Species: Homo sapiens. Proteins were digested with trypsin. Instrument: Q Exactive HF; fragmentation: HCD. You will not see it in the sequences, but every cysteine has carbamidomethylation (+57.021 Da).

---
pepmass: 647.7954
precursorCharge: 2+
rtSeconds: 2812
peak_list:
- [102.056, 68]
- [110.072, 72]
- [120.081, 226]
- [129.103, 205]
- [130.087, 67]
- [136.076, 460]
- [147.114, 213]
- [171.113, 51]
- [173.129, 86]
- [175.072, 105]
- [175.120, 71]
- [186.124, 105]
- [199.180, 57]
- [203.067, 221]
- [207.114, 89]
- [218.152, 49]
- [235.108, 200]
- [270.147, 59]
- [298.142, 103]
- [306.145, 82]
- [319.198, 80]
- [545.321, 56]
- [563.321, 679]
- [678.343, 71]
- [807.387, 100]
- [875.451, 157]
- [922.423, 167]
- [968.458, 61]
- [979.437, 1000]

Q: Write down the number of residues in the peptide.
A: It has 12 residues.

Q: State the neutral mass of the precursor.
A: Computed: 1293.576 Da. Method: (m/z − 1.00728) × 2.

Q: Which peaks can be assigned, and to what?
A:
147.11 → y1 +K
218.15 → y2 +A
319.20 → y3 +T
563.32 → y5 +PF
678.34 → y6 +D
807.39 → y7 +E
922.42 → y8 +D
979.44 → y9 +G
203.07 → b2 +DS
129.10 → y1-H2O
130.09 → y1-NH3
298.14 → b3-H2O
175.07 → a2
171.11 → IG internal
102.06 → imm. E
120.08 → imm. F

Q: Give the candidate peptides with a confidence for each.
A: DSIGDEDPFTAK, probability 0.99

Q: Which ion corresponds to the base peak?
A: That peak, m/z 979.437, is y9: the last 9 residues (GDEDPFTAK), charge 1+.